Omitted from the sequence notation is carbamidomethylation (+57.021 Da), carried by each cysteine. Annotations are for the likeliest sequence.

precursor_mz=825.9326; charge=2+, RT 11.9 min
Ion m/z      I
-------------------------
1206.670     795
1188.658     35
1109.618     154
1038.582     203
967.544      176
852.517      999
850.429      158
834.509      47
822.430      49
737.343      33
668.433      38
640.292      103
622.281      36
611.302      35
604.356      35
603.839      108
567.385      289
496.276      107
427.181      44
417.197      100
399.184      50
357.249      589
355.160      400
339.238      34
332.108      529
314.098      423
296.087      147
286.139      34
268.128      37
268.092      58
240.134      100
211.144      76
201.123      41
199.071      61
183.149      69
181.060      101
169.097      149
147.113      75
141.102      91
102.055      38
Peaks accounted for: 147.113 -> y1 +K | 357.249 -> y3 +PL | 567.385 -> y5 +PI | 668.433 -> y6 +T | 852.517 -> y8 +PS | 967.544 -> y9 +D | 1038.582 -> y10 +A | 1109.618 -> y11 +A | 1206.670 -> y12 +P | 603.839 -> y12 2+ | 332.108 -> b3 +ESD | 339.238 -> y3-H2O | 834.509 -> y8-H2O | 1188.658 -> y12-H2O | 199.071 -> b2-H2O | 314.098 -> b3-H2O | 427.181 -> b4-H2O | 102.055 -> a1 | 141.102 -> internal PA-CO | 169.097 -> internal PA | 183.149 -> internal LP-CO | 211.144 -> internal LP | 240.134 -> internal PAA | 268.128 -> internal PST-H2O | 286.139 -> internal PST | 355.160 -> internal PAAD | 496.276 -> internal PSTPI
ID: ESDLPAADPSTPIPLK (secure)
Modified residues: none | Share of listed intensity explained: 86% | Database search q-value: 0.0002

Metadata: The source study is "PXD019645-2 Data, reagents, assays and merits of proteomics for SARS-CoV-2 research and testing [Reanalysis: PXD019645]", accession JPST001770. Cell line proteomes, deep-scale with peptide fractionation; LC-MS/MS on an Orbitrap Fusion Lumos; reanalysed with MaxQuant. Enzyme used for proteolysis: trypsin. Instrument used: Orbitrap Fusion Lumos.